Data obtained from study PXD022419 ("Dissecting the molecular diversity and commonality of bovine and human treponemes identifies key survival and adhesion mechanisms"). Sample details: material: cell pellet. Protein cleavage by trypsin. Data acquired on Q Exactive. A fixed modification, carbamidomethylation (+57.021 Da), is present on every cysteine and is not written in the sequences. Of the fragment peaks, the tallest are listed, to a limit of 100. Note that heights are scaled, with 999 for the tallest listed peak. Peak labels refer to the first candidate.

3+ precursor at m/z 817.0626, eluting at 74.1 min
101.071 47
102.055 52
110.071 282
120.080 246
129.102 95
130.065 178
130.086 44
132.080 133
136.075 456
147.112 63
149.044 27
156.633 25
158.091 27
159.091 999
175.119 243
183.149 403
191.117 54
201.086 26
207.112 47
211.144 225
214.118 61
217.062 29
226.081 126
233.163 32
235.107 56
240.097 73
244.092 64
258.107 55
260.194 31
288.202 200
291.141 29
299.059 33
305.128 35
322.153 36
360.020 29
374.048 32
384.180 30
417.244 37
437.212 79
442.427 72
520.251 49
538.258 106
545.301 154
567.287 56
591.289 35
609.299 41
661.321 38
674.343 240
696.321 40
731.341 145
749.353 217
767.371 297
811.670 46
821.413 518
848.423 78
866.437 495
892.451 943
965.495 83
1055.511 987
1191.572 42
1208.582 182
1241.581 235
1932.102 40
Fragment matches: immonium Q = 101.071, a1 = 102.055, immonium H = 110.071, immonium F = 120.080, immonium Y = 136.075, y1-17 = 158.091, immonium W = 159.091, y1 = 175.119, b2 = 201.086, YA-28 internal = 207.112, VN internal = 214.118, NE-18 internal = 226.081, YA internal = 235.107, EQ-18 internal = 240.097, NE internal = 244.092, EQ internal = 258.107, y2 = 288.202, b8^2 = 384.180, y3 = 417.244, b4 = 437.212, b5-18 = 520.251, b5 = 538.258, y4 = 545.301, b6-18 = 591.289, b6 = 609.299, y5 = 674.343, b7 = 696.321, b8-18 = 749.353, b8 = 767.371, y6 = 821.413, b9-18 = 848.423, b9 = 866.437, y7 = 892.451, b10 = 965.495, y8 = 1055.511, b12-17 = 1191.572, b12 = 1208.582, y9 = 1241.581
Ranked matches:
#1 EAVHTASAVVNEWYAFEQELR 99%
Modified residues: none
Precursor mass error: -2.0 ppm
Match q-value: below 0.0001
Source protein: DUF2764 domain-containing protein (HMPREF9195_00222, A0AA87NRQ1)
Location: 53-73